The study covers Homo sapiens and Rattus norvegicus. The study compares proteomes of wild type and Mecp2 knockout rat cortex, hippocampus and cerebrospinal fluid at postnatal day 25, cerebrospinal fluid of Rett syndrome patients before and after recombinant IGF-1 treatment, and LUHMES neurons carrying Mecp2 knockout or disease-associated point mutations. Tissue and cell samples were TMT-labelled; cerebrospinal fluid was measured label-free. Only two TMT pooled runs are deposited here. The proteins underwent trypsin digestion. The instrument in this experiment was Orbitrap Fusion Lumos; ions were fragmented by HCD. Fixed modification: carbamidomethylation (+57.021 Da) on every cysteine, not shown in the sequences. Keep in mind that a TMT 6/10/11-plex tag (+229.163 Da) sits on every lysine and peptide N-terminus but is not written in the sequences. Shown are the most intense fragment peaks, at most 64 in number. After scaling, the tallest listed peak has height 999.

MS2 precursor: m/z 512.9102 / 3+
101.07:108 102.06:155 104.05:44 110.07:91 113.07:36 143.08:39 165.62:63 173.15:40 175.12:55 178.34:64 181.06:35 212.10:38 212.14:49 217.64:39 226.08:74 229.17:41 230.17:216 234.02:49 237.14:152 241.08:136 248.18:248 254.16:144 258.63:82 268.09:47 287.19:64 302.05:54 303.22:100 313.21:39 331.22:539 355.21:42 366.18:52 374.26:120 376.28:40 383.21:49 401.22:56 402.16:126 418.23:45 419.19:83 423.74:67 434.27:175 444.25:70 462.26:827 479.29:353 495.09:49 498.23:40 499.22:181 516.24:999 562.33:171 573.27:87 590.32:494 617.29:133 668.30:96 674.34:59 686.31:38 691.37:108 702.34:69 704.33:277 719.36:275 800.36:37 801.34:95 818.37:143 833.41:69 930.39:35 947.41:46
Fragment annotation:
516.24  y4+
462.26  b2+
331.22  b1+
590.32  b3+
704.33  y6+
719.36  b4+
230.17  cleaved tag
499.22  y4-NH3+
434.27  a2+
562.33  a3+
102.06  E immonium
254.16  int(PR)
818.37  y7+
617.29  y5+
402.16  y3-NH3+
101.07  Q immonium
691.37  a4+
303.22  a1+
801.34  y7-NH3+
419.19  y3+
258.63  y4++
444.25  b2-H2O+
833.41  b5+
383.21  int(PRE)
947.41  y8+
104.05  M immonium
355.21  int(TPR)
498.23  y4-H2O+
686.31  y6-H2O+
800.36  y7-H2O+
930.39  y8-NH3+
Proposed peptide: TMQENSTPRED (99%)
Modified residues: only the fixed ones
Calculated mass: 1535.7089 Da
Matched intensity: 70%
Bond coverage: 8 of 10
Source protein: Complement C1s subcomponent (C1S, P09871)
Protein positions: 678-688
Neutral mass: 1535.709 Da
Order not fixed by the main ion series: R9-D11